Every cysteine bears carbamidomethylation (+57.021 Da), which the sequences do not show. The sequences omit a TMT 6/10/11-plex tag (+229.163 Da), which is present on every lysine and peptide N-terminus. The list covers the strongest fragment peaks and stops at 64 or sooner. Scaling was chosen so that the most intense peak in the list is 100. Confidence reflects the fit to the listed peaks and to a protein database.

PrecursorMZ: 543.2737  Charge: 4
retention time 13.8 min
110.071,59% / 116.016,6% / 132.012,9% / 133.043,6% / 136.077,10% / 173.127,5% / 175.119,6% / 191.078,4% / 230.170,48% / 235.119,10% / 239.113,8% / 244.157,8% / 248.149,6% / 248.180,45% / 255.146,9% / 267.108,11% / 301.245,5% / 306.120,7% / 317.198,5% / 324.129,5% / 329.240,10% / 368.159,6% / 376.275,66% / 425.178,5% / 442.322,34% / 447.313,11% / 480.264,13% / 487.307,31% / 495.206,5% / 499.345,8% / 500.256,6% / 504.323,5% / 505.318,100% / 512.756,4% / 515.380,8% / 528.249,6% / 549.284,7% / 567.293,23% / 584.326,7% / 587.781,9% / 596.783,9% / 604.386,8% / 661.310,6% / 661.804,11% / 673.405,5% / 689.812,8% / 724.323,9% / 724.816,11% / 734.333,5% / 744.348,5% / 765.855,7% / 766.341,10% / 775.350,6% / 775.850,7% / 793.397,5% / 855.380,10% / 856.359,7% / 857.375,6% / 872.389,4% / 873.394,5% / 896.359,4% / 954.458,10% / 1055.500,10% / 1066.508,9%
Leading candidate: SYSCQVTHEGSTVEK
Estimated confidence: probable
Could also be: none close
Elemental formula: C86[13C]8H150N22[15N]2O32S
Theoretical neutral mass: 2169.0778 Da
Explained intensity: 64%
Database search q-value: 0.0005
Observed mass: 2169.066 Da
Stretches of unproven order: C4-Q5, S11-T12
Peak labels: 110.071 (imm(H)), 133.043 (imm(C(cam))), 136.077 (imm(Y)), 230.170 (whole tag), 239.113 (int TH), 244.157 (y2-H2O++), 267.108 (int HE), 306.120 (int HEG-H2O), 317.198 (b1), 324.129 (int HEG), 376.275 (y1), 425.178 (int THEG), 480.264 (b2), 487.307 (y2-H2O), 505.318 (y2), 549.284 (b3-H2O), 567.293 (b3), 587.781 (b8-H2O++), 596.783 (b8++), 604.386 (y3), 661.310 (b9++), 689.812 (b10++), 724.323 (b11-H2O++), 724.816 (b11-NH3++), 775.350 (b12-NH3++), 775.850 (b12-NH3++ 13C), 793.397 (y12-H2O++), 855.380 (b5), 954.458 (b6), 1055.500 (b7)

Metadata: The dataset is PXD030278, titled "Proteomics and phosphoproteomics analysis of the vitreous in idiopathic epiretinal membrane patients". This one is from Homo sapiens. Experimental condition: material: vitreous humor. Cleaved with trypsin. The measurements used Orbitrap Exploris 480 as the mass spectrometer and HCD for fragmentation.